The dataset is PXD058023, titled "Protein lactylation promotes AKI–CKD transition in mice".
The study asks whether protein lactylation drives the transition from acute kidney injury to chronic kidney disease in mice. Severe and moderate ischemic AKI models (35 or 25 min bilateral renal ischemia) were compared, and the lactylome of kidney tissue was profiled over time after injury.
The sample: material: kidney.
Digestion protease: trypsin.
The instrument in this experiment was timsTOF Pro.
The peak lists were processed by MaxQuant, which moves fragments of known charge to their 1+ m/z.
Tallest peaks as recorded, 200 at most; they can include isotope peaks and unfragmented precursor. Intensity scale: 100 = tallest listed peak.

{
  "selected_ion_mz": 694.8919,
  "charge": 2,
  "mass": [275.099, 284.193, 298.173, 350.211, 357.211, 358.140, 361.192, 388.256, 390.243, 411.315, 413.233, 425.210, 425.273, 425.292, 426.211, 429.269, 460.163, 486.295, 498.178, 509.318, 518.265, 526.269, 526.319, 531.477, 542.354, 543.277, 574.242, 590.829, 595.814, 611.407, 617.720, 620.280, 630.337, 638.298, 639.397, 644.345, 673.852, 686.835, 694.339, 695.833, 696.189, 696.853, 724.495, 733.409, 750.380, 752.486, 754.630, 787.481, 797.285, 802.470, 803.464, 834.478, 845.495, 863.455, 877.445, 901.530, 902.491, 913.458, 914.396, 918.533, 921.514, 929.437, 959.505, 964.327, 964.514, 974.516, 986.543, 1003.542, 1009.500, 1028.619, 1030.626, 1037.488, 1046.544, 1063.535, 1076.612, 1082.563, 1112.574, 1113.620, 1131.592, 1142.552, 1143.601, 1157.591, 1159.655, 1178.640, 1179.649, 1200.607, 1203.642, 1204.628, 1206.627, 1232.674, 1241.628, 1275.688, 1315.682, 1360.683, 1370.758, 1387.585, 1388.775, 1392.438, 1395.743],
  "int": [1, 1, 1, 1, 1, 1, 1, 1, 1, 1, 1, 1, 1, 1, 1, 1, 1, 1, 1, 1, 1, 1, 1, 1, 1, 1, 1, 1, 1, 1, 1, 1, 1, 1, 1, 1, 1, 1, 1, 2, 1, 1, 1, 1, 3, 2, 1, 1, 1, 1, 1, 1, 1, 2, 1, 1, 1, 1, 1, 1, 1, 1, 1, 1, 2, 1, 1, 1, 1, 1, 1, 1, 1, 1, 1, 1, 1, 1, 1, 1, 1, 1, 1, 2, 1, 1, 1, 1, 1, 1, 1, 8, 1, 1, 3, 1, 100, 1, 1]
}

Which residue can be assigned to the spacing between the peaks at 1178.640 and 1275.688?
The step is 97.048; proline (P) has residue mass 97.053 and matches it.

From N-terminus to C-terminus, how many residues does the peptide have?
The peptide is 11 residues long.

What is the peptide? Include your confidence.
  LPK[+86.0368]TLIPDSYR - 85%

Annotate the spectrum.
425.210 = y3 | 425.273 = b3 | 526.319 = b4 | 611.407 = a5 | 639.397 = b5 | 724.495 = a6 | 750.380 = y6 | 752.486 = b6 | 863.455 = y7 | 964.514 = y8 | 1178.640 = y9 | 1179.649 = y9 M+1 | 1275.688 = y10 | 1388.775 = parent

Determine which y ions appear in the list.
y3, y6, y7, y8, y9 and y10.

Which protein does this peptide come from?
Aminopeptidase N (Anpep, P97449), residues 76 to 86.

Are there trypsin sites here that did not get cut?
No.